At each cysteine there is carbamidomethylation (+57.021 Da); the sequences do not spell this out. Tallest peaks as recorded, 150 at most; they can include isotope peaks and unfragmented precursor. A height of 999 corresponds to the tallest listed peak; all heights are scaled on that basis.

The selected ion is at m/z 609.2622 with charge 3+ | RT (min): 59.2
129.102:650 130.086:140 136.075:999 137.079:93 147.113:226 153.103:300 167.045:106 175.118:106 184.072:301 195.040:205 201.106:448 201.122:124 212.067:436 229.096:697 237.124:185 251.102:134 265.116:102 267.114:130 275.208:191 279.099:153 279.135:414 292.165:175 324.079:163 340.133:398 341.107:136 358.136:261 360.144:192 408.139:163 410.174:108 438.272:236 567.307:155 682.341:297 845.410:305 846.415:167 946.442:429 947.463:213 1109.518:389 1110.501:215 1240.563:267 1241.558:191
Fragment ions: 147.113 -> y1+ +K | 275.208 -> y2+ +K | 438.272 -> y3+ +Y | 567.307 -> y4+ +E | 682.341 -> y5+ +D | 845.410 -> y6+ +Y | 946.442 -> y7+ +T | 1109.518 -> y8+ +Y | 1240.563 -> y9+ +M | 229.096 -> b2+ +NN | 358.136 -> b3+ +E | 129.102 -> y1-H2O+ | 130.086 -> y1-NH3+ | 212.067 -> b2-NH3+ | 341.107 -> b3-NH3+ | 251.102 -> int YD-CO | 279.099 -> int YD | 292.165 -> int YK | 360.144 -> int PMM | 408.139 -> int YDE | 136.075 -> imm. Y | 137.079 -> imm. Y isotope | 846.415 -> y6+ isotope | 1241.558 -> y9+ isotope
Likeliest peptide: NNEPMMYTYDEYKK
Est. probability: 0.99
Mods: none
Elemental formula: C80H116N18O27S2
Calculated monoisotopic mass: 1824.7699 Da
Explained intensity: 67%
Bonds covered: 11 of 13
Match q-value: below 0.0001
Protein's organism: Rattus norvegicus

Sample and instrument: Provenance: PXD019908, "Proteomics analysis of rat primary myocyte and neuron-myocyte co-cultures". The analysed material came from Rattus norvegicus. Digestion protease: trypsin. MS instrument: Q Exactive.